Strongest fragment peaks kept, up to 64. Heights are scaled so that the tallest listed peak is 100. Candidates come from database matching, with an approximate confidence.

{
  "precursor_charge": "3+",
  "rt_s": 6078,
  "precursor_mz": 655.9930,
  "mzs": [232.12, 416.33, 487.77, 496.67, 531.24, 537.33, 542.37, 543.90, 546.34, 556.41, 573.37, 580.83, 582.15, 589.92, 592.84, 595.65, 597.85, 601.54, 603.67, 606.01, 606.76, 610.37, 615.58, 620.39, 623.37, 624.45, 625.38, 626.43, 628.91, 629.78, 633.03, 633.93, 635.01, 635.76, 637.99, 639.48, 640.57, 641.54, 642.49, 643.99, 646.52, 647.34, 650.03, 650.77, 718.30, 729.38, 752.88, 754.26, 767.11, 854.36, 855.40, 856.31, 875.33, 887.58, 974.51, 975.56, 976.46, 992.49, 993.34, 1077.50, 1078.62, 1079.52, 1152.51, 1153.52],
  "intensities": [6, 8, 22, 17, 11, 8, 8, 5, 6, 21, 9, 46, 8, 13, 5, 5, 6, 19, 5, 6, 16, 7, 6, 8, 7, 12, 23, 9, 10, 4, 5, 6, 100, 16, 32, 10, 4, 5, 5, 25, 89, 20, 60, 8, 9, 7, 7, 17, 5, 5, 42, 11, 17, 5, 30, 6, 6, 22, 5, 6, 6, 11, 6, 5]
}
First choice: [+229.1629]-SVDDTQVHTEYSSLR
Probability correct: 99%
Modified residues: a TMT 6/10/11-plex tag on the N-terminus; Calculated mass: 1964.9642 Da; Mass error: -3.6 ppm; Backbone bonds with an ion: 10 of 14; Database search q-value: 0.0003; From protein: 4-hydroxyphenylpyruvate dioxygenase (Hpd, P32755); Location: 211-225; Cleavage: one end was not made by the enzyme; Residues the ladder does not order: S1-V2, S12-R15
Explained peaks: 416.33 b_2, 487.77 b_7^2 or y_8-18^2, 496.67 y_8^2, 531.24 b_3, 537.33 y_9-18^2, 546.34 y_9^2, 556.41 b_8^2, 601.54 y_10-18^2, 606.76 b_9^2, 610.37 y_10^2, 625.38 y_5, 626.43 y_5 iso1, 646.52 b_4, 647.34 b_4 iso1, 650.03 precursor-18^3, 718.30 y_12^2, 729.38 b_5-18, 752.88 b_11^2, 754.26 y_6, 855.40 y_7, 856.31 y_7 iso1, 875.33 b_6, 974.51 b_7, 975.56 b_7 iso1, 992.49 y_8, 993.34 y_8 iso1

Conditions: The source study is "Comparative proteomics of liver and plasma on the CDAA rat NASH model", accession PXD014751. The sample was prepared from Rattus norvegicus. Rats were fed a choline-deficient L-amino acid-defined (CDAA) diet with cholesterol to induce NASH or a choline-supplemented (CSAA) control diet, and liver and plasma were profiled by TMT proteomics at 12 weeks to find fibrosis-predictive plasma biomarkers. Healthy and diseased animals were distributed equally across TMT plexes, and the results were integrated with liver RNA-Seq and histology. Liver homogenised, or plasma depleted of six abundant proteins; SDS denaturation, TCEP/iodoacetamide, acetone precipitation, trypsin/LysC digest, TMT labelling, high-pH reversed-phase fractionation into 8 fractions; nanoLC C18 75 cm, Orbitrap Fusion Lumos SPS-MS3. Sample details: strain: Han Wistar (RjHan:WI); time: 12 weeks on diet; diet: CDAA and CSAA animals mixed in one TMT plex. Digestion was done with trypsin. The instrument was Orbitrap Fusion Lumos, and the fragmentation method was CID. Fragment masses are of low resolution, good to about 0.5 m/z.